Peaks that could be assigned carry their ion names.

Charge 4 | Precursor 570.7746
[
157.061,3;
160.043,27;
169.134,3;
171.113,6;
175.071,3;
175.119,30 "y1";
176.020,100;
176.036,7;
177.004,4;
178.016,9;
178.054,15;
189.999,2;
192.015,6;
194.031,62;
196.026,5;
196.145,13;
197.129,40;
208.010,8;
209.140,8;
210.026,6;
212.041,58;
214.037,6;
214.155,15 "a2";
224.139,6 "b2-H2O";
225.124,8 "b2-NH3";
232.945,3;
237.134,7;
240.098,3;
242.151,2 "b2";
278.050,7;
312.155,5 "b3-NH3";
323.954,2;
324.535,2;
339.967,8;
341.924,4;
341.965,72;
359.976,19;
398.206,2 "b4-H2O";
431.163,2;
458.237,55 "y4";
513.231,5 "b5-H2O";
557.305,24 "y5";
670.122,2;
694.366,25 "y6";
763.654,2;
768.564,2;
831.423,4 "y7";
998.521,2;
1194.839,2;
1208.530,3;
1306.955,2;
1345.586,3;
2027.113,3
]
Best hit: QLSSDGEREAFTQHHVPADR
Estimated confidence: strong, 90%
PTMs: none
Calculated monoisotopic mass: 2279.0679 Da
Error: +0.6 ppm
Bonds covered: 6 of 19
Species: Leishmania tarentolae
Neutral mass: 2279.069 Da

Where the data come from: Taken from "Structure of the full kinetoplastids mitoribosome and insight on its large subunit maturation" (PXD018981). The study covers Leishmania tarentolae and Trypanosoma cruzi cruzi. Proteolysis: trypsin. Mass spectrometer: Q Exactive.